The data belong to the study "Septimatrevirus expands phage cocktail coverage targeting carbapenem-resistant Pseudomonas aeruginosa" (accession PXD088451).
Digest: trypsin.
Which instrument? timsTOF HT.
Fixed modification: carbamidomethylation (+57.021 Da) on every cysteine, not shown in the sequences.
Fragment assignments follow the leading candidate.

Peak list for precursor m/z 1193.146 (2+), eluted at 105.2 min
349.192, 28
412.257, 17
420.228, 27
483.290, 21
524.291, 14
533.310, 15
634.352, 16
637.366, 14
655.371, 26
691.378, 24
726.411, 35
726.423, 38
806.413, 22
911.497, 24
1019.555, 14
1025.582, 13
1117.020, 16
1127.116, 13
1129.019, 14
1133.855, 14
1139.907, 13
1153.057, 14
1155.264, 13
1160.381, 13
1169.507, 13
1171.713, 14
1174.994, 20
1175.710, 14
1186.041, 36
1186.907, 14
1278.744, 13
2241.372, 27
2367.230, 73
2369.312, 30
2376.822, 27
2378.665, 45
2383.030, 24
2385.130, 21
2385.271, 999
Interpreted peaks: 349.192 is y3, 420.228 is y4, 533.310 is y5, 634.352 is y6, 691.378 is y7, 806.413 is y8, 412.257 is b4, 483.290 is b5, 655.371 is b7, 726.411 is b8, 911.497 is b10, 637.366 is b7-H2O, 2385.271 is p
Suggested sequence: LGQLATAAGQLLDDLVDGTIAAMK (90%)
Formula: C103H177N27O35S
Share of listed intensity explained: 69%
Bond coverage: 11 of 23
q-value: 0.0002